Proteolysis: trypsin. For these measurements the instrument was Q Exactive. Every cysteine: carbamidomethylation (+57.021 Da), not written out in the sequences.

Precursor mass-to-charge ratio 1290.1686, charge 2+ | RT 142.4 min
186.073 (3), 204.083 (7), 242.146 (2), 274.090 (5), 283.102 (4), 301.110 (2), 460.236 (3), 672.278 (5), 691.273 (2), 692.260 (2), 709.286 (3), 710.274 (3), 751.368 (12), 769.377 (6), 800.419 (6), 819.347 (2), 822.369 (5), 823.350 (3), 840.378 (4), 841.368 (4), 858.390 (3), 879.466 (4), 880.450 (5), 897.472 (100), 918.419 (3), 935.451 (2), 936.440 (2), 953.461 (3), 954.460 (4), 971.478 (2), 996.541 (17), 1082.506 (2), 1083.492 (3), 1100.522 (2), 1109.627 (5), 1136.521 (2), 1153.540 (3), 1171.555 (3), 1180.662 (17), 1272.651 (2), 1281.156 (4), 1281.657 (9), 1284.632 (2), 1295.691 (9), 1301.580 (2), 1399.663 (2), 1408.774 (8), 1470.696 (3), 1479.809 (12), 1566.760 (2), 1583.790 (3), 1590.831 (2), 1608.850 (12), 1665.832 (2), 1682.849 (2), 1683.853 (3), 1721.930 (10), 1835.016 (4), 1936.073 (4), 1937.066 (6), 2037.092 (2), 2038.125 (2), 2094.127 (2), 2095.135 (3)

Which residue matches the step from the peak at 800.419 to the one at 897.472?
The two peaks differ by 97.053; this matches proline (P), residue mass 97.053.

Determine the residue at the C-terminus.
K (lysine).

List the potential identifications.
EGNANGTTLLEALDAIVPPSRPTDK (99%)

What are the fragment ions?
m/z 283.102: b3-18
m/z 301.110: b3
m/z 460.236: y4
m/z 800.419: y7
m/z 840.378: b9-18
m/z 841.368: b9-17
m/z 858.390: b9
m/z 879.466: y8-18
m/z 880.450: y8-17
m/z 897.472: y8
m/z 953.461: b10-18
m/z 954.460: b10-17
m/z 971.478: b10
m/z 996.541: y9
m/z 1082.506: b11-18
m/z 1083.492: b11-17
m/z 1100.522: b11
m/z 1109.627: y10
m/z 1153.540: b12-18
m/z 1171.555: b12
m/z 1180.662: y11
m/z 1281.156: parent-18^2
m/z 1281.657: parent-17^2
m/z 1284.632: b13
m/z 1295.691: y12
m/z 1399.663: b14
m/z 1408.774: y13
m/z 1470.696: b15
m/z 1479.809: y14
m/z 1566.760: b16-17
m/z 1583.790: b16
m/z 1590.831: y15-18
m/z 1608.850: y15
m/z 1665.832: b17-17
m/z 1682.849: b17
m/z 1683.853: b17+i
m/z 1721.930: y16
m/z 1835.016: y17
m/z 1936.073: y18
m/z 1937.066: y18+i
m/z 2037.092: y19
m/z 2094.127: y20
m/z 2095.135: y20+i

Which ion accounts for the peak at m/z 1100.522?
It is b11 at m/z 1100.522: the first 11 residues (EGNANGTTLLE), charge 1+.